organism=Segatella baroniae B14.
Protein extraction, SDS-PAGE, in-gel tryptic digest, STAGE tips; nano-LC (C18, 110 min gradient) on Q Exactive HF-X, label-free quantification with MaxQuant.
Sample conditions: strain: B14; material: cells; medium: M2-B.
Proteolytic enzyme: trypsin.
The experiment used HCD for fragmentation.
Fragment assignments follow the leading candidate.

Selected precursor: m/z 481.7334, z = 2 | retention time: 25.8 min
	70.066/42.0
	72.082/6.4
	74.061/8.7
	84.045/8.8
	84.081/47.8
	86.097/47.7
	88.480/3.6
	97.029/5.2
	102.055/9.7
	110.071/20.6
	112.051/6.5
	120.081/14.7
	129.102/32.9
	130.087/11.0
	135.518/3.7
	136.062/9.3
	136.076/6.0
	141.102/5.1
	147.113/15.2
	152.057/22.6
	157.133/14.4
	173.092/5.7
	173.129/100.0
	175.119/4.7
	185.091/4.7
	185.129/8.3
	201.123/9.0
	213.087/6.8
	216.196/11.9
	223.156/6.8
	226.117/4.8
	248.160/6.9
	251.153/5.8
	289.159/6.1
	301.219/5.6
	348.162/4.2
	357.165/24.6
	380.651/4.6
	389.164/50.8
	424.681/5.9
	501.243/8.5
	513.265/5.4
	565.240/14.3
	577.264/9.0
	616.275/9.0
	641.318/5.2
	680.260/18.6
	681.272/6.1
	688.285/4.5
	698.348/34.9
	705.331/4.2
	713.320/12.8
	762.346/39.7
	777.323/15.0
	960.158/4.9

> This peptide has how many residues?
A total of 9 residues.

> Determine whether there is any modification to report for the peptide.
Yes, it bears oxidation on M6.

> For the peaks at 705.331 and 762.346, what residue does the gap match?
With a residue mass of 57.021, glycine (G) matches the gap of 57.015.

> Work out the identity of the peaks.
147.113: y1 | 577.264: y5 | 705.331: y6 | 762.346: y7 | 201.123: b2 | 129.102: y1-H2O | 130.087: y1-NH3 | 513.265: y5-CH4SO | 698.348: y7-CH4SO | 173.129: a2 | 70.066: immonium P | 84.045: immonium E-H2O | 84.081: immonium K-NH3 | 86.097: immonium L/I | 102.055: immonium E

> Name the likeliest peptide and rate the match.
SIGQEM(+15.99)GPK
Confidence in the match: confident

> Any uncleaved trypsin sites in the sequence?
No site was missed.

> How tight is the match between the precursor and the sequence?
Theoretical m/z = 481.7342, thus error = -1.7 ppm.

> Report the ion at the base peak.
The signal at m/z 173.129 is annotated a2: the first 2 residues (SI), charge 1+, minus CO.

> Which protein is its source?
3-oxoacyl-[acyl-carrier-protein] reductase (fabG, D8DT78), residues 171 to 179.